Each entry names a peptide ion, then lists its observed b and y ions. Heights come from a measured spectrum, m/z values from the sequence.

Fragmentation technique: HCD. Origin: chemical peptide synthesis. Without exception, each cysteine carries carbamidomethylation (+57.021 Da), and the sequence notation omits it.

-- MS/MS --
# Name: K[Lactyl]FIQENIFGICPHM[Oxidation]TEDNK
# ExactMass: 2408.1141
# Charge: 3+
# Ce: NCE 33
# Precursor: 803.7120
Ion m/z	intensity (%)	ion
131.0815	1.4	y2^2
147.1128	14.9	y1
261.1557	45.3	y2
348.1918	100.0	b2
376.1827	7.9	y3
445.6873	6.8	y7^2
461.2758	58.0	b3
473.2556	2.7	b7^2
494.2137	7.2	y8^2
505.2253	7.0	y4
574.2290	4.4	y9^2
589.3344	8.4	b4
606.2729	14.2	y5
630.7710	2.3	y10^2
718.3770	8.7	b5
753.3083	14.1	y6
832.4199	14.4	b6
890.3672	14.1	y7
945.5040	9.2	b7
987.4200	54.8	y8
1092.5724	16.1	b8
1147.4507	2.4	y9
1149.5939	4.6	b9
1317.5562	6.3	y11

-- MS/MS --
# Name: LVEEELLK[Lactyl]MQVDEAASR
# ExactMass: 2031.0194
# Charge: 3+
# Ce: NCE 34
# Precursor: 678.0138
Ion m/z	intensity (%)	ion
175.1190	60.5	y1
213.1598	39.4	b2
262.1510	7.5	y2
333.1881	8.1	y3
342.2024	9.3	b3
404.2252	21.3	y4
471.2449	10.1	b4
533.2678	40.5	y5
600.2875	19.4	b5
603.7928	5.6	y10^2
648.2947	100.0	y6
713.3716	27.9	b6
747.3632	90.4	y7
826.4557	15.5	b7
875.4218	51.2	y8
1006.4622	68.6	y9
1026.5718	12.8	b8
1206.5784	19.6	y10

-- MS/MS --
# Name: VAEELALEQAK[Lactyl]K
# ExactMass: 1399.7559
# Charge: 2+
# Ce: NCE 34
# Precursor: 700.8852
Ion m/z	intensity (%)	ion
147.1128	18.4	y1
171.1128	53.8	b2
300.1554	27.4	b3
347.2289	38.3	y2
418.2660	28.7	y3
429.1980	16.7	b4
542.2820	6.8	b5
546.3246	23.9	y4
613.3192	6.6	b6
675.3672	50.6	y5
788.4512	64.5	y6
855.4458	2.0	b8
859.4883	100.0	y7
972.5724	45.7	y8
1101.6150	26.6	y9
1230.6576	21.9	y10
1301.6947	14.6	y11

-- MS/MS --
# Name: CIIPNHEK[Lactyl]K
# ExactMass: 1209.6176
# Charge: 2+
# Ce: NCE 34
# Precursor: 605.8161
Ion m/z	intensity (%)	ion
147.1128	3.2	y1
307.1689	0.3	y4^2
347.2289	10.6	y2
364.1903	0.9	y5^2
412.7167	15.1	y6^2
469.2587	5.6	y7^2
476.2715	6.1	y3
613.3304	14.6	y4
727.3734	8.0	y5
824.4261	100.0	y6
937.5101	31.2	y7
1050.5942	1.4	y8

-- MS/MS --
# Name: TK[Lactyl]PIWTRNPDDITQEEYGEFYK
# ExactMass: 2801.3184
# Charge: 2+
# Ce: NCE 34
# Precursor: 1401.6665
Ion m/z	intensity (%)	ion
147.1128	34.1	y1
302.1711	100.0	b2
310.1761	73.4	y2
399.2238	20.8	b3
457.2445	84.1	y3
512.3079	12.5	b4
586.2871	20.2	y4
643.3086	72.9	y5
806.3719	57.8	y6
935.4146	32.1	y7
955.5359	16.5	b7
1064.4572	12.1	y8
1069.5789	32.9	b8
1251.0846	50.1	y20^2
1281.6586	51.8	b10
1293.5634	17.2	y10
1396.6855	92.7	b11
1406.6475	14.4	y11
1509.7697	20.0	b12
1521.6744	9.2	y12
1610.8173	11.7	b13
1738.8759	14.0	b14

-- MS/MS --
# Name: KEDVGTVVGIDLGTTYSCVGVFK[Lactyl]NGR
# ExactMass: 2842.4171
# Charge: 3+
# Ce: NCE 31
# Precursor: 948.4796
Ion m/z	intensity (%)	ion
175.1190	41.3	y1
232.1404	19.7	y2
258.1448	5.3	b2
346.1833	27.8	y3
347.1876	11.7	y5^2
472.2402	8.8	b4
529.2617	14.3	b5
546.2994	28.5	y4
554.7820	2.8	y9^2
557.2930	13.4	b11^2
613.8350	4.4	b12^2
630.3093	7.6	b6
642.3457	13.5	b13^2
693.3679	84.3	y5
729.3777	18.8	b7
743.3934	2.1	b15^2
792.4363	23.6	y6
828.4462	27.2	b8
849.4577	100.0	y7
868.4411	10.9	b17^2
885.4677	3.5	b9
998.5517	9.7	b10
1026.5013	5.0	b20^2
1058.0306	18.4	y19^2
1076.0355	4.0	b21^2
1108.5568	6.0	y9
1113.5786	29.0	b11
1195.5889	12.8	y10
1306.6493	2.3	b24^2
1384.7318	5.3	b14
2051.9954	2.2	b20

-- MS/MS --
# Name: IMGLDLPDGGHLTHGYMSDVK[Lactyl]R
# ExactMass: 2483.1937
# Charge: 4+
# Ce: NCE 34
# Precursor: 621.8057
Ion m/z	intensity (%)	ion
175.1190	16.8	y1
245.1318	12.5	b2
302.1533	11.9	b3
343.1674	3.7	y8^3
375.2350	4.4	y2
474.3035	15.0	y3
530.2643	3.2	b5
543.9316	2.7	y14^3
582.7770	2.0	y9^2
589.3304	2.9	y4
614.6248	20.4	y16^3
633.3008	1.7	y10^2
676.3624	18.0	y5
689.8428	4.0	y11^2
729.3639	2.7	b14^2
758.3723	5.5	y12^2
786.8830	2.8	y13^2
807.4029	15.7	y6
815.3937	27.7	y14^2
872.9072	19.6	y15^2
921.4336	100.0	y16^2
969.4710	1.8	b10
970.4662	7.1	y7
977.9756	8.6	y17^2
1027.4877	30.8	y8
1035.4891	13.9	y18^2
1120.5419	3.1	y20^2
1164.5466	22.6	y9
1265.5942	22.8	y10
1378.6783	11.3	y11

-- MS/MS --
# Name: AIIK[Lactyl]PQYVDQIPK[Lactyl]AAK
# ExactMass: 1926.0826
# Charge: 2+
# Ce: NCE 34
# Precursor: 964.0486
Ion m/z	intensity (%)	ion
147.1128	8.6	y1
185.1284	29.5	b2
218.1499	5.5	y2
289.1870	8.1	y3
298.2125	14.7	b3
489.3031	6.0	y4
498.3286	7.1	b4
586.3559	100.0	y5
699.4399	9.9	y6
715.3879	9.4	y12^2
827.4985	9.1	y7
886.5033	2.6	b7
942.5255	20.9	y8
1041.5939	12.1	y9
1204.6572	14.9	y10
1429.7686	51.4	y12

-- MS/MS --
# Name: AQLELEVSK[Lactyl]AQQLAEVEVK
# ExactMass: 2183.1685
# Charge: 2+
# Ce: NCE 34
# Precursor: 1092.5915
Ion m/z	intensity (%)	ion
147.1128	18.0	y1
200.1030	100.0	b2
246.1812	23.3	y2
313.1870	37.5	b3
375.2238	17.5	y3
442.2296	30.2	b4
474.2922	21.8	y4
555.3137	6.9	b5
603.3348	17.1	y5
674.3719	24.5	y6
684.3563	13.7	b6
783.4247	5.2	b7
787.4560	20.5	y7
791.4278	3.9	b14^2
915.5146	9.6	y8
1043.5731	13.7	y9
1070.5729	4.6	b9
1114.6102	29.3	y10
1314.7263	9.9	y11
1401.7584	27.6	y12
1500.8268	11.9	y13
1629.8694	7.6	y14

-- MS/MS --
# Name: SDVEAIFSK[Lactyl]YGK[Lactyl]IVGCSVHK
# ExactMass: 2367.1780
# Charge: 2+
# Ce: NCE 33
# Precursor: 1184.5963
Ion m/z	intensity (%)	ion
147.1128	12.2	y1
203.0663	6.0	b2
284.1717	43.7	y2
302.1347	34.5	b3
383.2401	6.4	y3
431.1772	40.7	b4
470.2722	13.3	y4
502.2144	100.0	b5
615.2985	20.0	b6
687.3243	17.2	y6
762.3668	6.7	b7
1141.0803	4.2	y19^2
1156.6143	15.4	y10

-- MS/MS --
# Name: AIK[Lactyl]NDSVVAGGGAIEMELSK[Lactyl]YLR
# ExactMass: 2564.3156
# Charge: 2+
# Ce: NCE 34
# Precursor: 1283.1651
Ion m/z	intensity (%)	ion
175.1190	100.0	y1
185.1284	11.1	b2
288.2030	16.4	y2
385.2445	77.3	b3
451.2664	53.4	y3
651.3824	17.5	y4
738.4145	30.1	y5
851.4985	34.5	y6
899.4833	16.9	b8
980.5411	20.3	y7
1111.5817	25.6	y8
1240.6241	32.2	y9
1325.7059	26.4	b14
1353.7083	62.0	y10
1481.7668	19.6	y12
1538.7883	20.5	y13
1595.8098	43.2	y14
1666.8469	45.5	y15
1765.9153	18.5	y16